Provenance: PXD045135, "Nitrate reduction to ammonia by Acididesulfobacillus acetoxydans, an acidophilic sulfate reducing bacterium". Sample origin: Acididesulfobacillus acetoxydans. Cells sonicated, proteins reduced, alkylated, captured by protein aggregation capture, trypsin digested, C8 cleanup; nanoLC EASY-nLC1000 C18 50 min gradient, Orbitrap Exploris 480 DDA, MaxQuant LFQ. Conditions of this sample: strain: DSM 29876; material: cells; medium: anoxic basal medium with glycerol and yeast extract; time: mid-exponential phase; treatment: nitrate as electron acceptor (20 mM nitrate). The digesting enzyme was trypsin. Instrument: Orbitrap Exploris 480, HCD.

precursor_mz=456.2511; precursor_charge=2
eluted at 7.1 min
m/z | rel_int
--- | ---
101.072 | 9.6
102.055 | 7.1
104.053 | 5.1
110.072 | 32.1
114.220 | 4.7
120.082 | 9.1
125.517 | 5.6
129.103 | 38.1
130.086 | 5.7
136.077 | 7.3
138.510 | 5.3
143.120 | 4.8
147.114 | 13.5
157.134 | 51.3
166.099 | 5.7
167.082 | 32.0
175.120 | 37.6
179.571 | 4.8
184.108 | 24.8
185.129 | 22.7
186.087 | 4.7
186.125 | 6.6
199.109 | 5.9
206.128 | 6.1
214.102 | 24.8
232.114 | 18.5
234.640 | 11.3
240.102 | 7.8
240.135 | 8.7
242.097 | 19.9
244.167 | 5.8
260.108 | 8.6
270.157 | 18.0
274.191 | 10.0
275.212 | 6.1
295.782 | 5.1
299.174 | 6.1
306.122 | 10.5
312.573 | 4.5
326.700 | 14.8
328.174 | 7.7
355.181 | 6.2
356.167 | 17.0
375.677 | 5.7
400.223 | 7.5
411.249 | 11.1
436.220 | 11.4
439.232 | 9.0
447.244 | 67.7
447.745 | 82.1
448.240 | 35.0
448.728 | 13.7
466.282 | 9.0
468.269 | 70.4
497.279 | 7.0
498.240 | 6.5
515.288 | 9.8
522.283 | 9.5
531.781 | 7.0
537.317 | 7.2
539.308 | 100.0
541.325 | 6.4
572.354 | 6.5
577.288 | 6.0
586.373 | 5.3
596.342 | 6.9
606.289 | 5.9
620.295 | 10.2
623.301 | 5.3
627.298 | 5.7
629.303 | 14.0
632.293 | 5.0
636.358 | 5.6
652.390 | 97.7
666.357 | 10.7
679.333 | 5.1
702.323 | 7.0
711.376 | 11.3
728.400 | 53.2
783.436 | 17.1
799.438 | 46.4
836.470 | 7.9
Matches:
* QMLAGHVR, probability 0.99
PTMs: none | Monoisotopic mass: 910.4807 Da | Mass error: +7.6 ppm | Intensity explained: 49% | Source protein: ParE toxin of type II toxin-antitoxin system, parDE (DEACI_2611, A0A8S0WZL2) | Position in protein: 17-24 | Precursor neutral mass: 910.488 Da | Residues the ladder does not order: none
Identified fragments: y1 = 175.120 | y2 = 274.191 | y3 = 411.249 | y4 = 468.269 | y4 2+ = 234.640 | y5 = 539.308 | y5 2+ = 270.157 | y6 = 652.390 | y6 2+ = 326.700 | y7 = 783.436 | b2 = 260.108 | y5-NH3 = 522.283 | b2-H2O = 242.097 | b3-H2O = 355.181 | b3-NH3 = 356.167 | b6-H2O = 620.295 | a1 = 101.072 | a2 = 232.114 | p-H2O 2+ = 447.244 | LA-CO internal = 157.134 | LA internal = 185.129 | M immonium = 104.053 | H immonium = 110.072